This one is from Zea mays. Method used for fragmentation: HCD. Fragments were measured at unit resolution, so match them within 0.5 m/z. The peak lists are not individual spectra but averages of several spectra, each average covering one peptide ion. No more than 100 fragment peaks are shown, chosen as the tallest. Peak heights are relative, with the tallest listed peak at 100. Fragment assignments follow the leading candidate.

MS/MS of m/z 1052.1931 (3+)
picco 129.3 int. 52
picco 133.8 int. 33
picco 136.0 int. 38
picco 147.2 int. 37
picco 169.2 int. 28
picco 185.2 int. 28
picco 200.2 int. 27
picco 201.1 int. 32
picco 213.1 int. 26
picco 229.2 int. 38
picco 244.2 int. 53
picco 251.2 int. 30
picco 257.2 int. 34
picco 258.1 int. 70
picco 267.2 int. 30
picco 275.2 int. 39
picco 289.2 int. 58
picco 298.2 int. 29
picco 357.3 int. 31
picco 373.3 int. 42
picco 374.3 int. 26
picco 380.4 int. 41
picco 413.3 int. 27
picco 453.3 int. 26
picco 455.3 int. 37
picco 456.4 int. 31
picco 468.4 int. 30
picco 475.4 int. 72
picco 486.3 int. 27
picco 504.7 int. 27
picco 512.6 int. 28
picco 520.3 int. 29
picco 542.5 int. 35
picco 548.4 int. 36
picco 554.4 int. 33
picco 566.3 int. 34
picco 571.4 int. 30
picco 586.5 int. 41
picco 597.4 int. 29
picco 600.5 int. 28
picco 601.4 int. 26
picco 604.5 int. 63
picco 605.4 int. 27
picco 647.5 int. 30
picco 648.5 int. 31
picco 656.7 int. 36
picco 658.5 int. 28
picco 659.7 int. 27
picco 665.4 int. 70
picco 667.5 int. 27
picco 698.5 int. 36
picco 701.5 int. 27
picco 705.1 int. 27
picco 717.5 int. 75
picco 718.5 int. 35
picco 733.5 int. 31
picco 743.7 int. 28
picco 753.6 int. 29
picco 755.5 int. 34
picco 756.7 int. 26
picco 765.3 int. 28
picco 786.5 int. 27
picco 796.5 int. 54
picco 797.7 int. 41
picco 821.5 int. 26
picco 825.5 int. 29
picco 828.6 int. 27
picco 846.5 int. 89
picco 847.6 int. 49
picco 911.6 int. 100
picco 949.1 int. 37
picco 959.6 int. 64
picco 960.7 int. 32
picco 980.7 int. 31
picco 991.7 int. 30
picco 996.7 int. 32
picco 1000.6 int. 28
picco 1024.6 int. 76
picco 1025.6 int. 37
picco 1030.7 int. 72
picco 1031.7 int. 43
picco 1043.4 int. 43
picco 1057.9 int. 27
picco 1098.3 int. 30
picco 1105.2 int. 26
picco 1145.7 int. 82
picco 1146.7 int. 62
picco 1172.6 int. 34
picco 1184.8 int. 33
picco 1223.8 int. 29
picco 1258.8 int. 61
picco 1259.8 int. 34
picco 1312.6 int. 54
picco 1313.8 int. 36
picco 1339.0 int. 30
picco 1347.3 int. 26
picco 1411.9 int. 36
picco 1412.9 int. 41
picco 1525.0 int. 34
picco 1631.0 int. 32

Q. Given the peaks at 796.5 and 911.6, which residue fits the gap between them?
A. Observed 115.1, residue mass 115.0, matched to aspartate (D).

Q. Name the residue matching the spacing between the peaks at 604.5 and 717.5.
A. The residue mass of leucine or isoleucine (L/I) is 113.1, which matches the gap of 113.0.

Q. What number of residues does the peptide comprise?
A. Residues: 27.

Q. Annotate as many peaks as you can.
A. y1 +K 147.2, y2 +Q 275.2, y4 +TV 475.4, y5 +E 604.5, y6 +I 717.5, y7 +E 846.5, y8 +L 959.6, y9 +A 1030.7, y10 +D 1145.7, y11 +L 1258.8, y14 +DQE 1631.0, b2 +IH 251.2, b3 +E 380.4, b5 +SV 566.3, b6 +V 665.4, b7 +M 796.5, b8 +D 911.6, b9 +L 1024.6, b10 +C[Carbamidomethyl] 1184.8, b11 +Q 1312.6, b12 +V 1411.9, b16^2 949.1, y2-H2O 257.2, y7-H2O 828.6, b5-H2O 548.4, y5 M+1 605.4, y6 M+1 718.5, y7 M+1 847.6, y8 M+1 960.7, b9 M+1 1025.6, y9 M+1 1031.7, y10 M+1 1146.7, y11 M+1 1259.8, b11 M+1 1313.8

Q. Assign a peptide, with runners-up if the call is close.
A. IHESVVMDLC[Carbamidomethyl]QVLDQELDALEIETVQK (very high)